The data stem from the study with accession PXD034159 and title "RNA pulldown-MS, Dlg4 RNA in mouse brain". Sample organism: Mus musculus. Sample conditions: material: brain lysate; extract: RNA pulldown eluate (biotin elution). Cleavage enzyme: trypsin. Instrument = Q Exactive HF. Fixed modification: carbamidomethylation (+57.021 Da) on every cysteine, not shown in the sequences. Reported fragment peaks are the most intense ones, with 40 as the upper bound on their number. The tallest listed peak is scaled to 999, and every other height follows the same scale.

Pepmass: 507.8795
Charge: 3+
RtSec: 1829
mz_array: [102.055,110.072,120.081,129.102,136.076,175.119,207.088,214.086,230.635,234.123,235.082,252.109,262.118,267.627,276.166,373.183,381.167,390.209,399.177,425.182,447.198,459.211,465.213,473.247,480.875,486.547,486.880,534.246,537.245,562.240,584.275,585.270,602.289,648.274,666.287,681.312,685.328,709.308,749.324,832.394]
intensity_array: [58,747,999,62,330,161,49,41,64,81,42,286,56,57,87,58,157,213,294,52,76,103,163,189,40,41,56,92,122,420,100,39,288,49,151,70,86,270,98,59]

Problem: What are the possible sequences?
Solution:
- HNFYFM(+15.99)EM(+15.99)NTR, probability 99%

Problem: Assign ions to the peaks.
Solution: 102.055: immonium E, 110.072: immonium H, 120.081: immonium F, 136.076: immonium Y, 175.119: y1, 234.123: int NF-CO, 235.082: b2-NH3, 252.109: b2, 262.118: int NF, 276.166: y2, 373.183: y3-NH3, 381.167: b3-H2O, 390.209: y3, 399.177: b3, 425.182: int NFY, 473.247: y4-CH4SO, 486.547: prec-CH4SO^3+, 486.880: prec-CH4SO^3+ 13C, 534.246: a4, 537.245: y4, 562.240: b4, 602.289: y5-CH4SO, 648.274: y5-H2O, 666.287: y5, 681.312: a5, 709.308: b5, 749.324: y6-CH4SO

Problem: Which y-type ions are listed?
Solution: y1, y2, y3, y4 and y5.

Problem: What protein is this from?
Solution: Methylcrotonoyl-CoA carboxylase subunit alpha, mitochondrial (Mccc1, Q99MR8), residues 325 to 335.

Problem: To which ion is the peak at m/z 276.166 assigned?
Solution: mz=276.166; ion=y2; description=the last 2 residues (TR), charge 1+

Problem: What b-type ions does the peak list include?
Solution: b2, b3, b4 and b5.